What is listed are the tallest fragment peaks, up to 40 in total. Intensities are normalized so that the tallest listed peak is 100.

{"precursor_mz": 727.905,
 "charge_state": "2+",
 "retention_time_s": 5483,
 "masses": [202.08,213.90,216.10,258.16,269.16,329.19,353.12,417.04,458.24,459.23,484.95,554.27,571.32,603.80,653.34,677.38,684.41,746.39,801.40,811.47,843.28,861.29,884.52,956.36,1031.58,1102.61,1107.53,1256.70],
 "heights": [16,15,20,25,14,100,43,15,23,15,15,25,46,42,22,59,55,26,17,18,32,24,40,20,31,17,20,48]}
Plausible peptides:
  TPGPAFK[Lactyl]ILEPGR: high, 90%
Chemical formula: C67H107N17O19
Matched intensity: 48%
Bond coverage: 8 of 12
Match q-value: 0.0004
Protein match: Splicing factor ESS-2 homolog (ESS2, Q96DF8)
Organism: Homo sapiens
Observed mass: 1453.795 Da
Residues the ladder does not order: G3-A5, P11-R13
Fragment ions: 329.19 y3, 677.38 y12^2, 684.41 y6, 1256.70 y11, 571.32 y5, 884.52 y7, 1031.58 y8, 458.24 y4

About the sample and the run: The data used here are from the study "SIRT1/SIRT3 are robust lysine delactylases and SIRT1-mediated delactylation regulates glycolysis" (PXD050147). Sample from Homo sapiens. Sample conditions: strain: HepG2; material: cells; health: hepatoblastoma; genotype: SIRT1 knockout; extract: lysine lactylation peptide enrichment (pan anti-Kla). Digestion: trypsin. Peptides were fragmented with HCD and the spectra were recorded on Q Exactive HF.